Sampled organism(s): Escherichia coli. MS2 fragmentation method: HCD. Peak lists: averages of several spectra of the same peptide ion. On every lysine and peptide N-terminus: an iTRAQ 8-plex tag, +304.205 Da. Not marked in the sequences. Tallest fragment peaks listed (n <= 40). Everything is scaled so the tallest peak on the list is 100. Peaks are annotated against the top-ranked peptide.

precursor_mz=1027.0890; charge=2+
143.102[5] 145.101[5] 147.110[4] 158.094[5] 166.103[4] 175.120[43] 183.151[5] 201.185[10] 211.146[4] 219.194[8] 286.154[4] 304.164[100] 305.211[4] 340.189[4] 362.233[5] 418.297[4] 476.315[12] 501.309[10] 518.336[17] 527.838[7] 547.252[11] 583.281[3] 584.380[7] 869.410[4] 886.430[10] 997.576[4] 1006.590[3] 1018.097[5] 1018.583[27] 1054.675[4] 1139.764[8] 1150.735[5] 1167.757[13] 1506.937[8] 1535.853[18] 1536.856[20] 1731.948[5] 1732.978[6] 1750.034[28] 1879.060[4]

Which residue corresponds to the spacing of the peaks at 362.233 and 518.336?
Gap: 156.103 | Match: arginine (R) | Residue mass: 156.101

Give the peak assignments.
175.12  y1 +R
304.16  y2 +E
547.25  y4 +QD
886.43  y7 +PLE
1535.85  y13
362.23  b1 +G
518.34  b2 +R
1054.68  b7
527.84  b7 2+
1167.76  b8 +L
584.38  b8 2+
1506.94  b11 +PLE
1750.03  b13 +QD
1879.06  b14 +E
158.09  y1-NH3
286.15  y2-H2O
869.41  y7-NH3
501.31  b2-NH3
1150.74  b8-NH3
1732.98  b13-NH3
1139.76  a8
1018.10  prec-H2O 2+
1018.58  prec-NH3 2+
183.15  PI-CO internal
211.15  PI internal
340.19  PLE internal
583.28  PLEQD internal
305.21  tag ion
1536.86  y13 M+1

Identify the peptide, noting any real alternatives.
GRPIVNLLPLEQDER
Confidence: firm

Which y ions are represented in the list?
y1, y2, y4, y7 and y13.

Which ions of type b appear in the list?
b1, b2, b7, b8, b11, b13 and b14.

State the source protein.
DNA gyrase subunit A (gyrA, P0AES4), residues 616 to 630.

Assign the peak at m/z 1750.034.
m/z 1750.034, ion b13, the first 13 residues (GRPIVNLLPLEQD), charge 1+.